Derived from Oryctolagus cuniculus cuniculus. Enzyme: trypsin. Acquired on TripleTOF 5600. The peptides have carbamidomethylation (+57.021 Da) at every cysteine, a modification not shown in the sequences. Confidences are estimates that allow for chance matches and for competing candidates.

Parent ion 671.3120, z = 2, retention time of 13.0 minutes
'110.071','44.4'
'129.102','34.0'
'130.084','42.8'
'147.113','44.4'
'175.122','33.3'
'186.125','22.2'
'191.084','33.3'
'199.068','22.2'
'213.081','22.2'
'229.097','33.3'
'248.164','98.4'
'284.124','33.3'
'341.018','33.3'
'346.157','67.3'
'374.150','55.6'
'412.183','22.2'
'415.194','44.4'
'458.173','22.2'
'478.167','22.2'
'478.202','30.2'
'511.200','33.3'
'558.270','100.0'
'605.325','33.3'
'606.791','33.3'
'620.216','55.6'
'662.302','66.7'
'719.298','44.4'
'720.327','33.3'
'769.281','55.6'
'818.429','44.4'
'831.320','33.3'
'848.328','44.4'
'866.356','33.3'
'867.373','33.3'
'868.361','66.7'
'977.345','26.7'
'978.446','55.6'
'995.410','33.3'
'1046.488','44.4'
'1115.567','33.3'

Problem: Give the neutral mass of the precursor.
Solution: First m/z − 1.00728, then × 2: 1340.609 Da.

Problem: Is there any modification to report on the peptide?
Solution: None.

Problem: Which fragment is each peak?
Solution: y1 +K at 147.113, y2 +T at 248.164, y5 +EEV at 605.325, y7 +NV at 818.429, y8 +C at 978.446, y9^2 +H at 558.270, y10^2 +P at 606.791, b7 at 866.356, b8 +E at 995.410, y1-18 at 129.102, y1-17 at 130.084, b3-18 at 346.157, b5-18 at 620.216, b6-18 at 719.298, b7-18 at 848.328, p-18^2 at 662.302, CNV internal at 374.150, imm H at 110.071

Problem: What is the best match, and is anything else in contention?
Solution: EPHCNVEEVTK (0.99)